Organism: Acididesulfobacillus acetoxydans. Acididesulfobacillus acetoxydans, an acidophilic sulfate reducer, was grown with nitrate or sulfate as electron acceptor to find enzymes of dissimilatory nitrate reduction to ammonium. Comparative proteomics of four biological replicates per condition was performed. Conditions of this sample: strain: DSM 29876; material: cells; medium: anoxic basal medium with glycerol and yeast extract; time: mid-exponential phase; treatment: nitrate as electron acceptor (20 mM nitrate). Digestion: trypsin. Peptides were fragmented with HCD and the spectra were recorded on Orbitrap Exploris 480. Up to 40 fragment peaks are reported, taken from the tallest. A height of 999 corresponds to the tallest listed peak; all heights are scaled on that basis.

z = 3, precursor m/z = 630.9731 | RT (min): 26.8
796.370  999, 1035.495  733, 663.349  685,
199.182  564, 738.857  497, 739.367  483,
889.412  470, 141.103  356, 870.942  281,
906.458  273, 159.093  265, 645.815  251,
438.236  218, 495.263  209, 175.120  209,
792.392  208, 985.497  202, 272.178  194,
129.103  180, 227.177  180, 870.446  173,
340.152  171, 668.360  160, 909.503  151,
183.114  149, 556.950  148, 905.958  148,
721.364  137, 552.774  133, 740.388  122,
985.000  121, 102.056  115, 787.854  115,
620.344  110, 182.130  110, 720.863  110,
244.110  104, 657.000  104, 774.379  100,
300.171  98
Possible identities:
  IWDWWDENGKTRER: 0.99
Formula: C85H119N25O25 | Explained intensity: 35% | Bond coverage: 7 of 13 | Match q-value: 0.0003 | Source protein: Sulfite reductase (NADPH) (DEACI_0668, A0A8S0W6P1) | Location: 338-351 | Precursor neutral mass: 1889.897 Da
Identified fragments: [(102.056, "immonium E"), (159.093, "immonium W"), (175.120, "y1"), (272.178, "a2"), (300.171, "b2"), (495.263, "y8(2+)"), (552.774, "y9(2+)"), (645.815, "y10(2+)"), (738.857, "y11(2+)"), (787.854, "y12-NH3(2+)"), (796.370, "y12(2+)"), (889.412, "y13(2+)")]
Probable second peptide in the scan: LLGWEPQYAGK (2+, m/z 631.34): b2 227.177, y4 438.236, y6 663.349, y7 792.392, y9 1035.495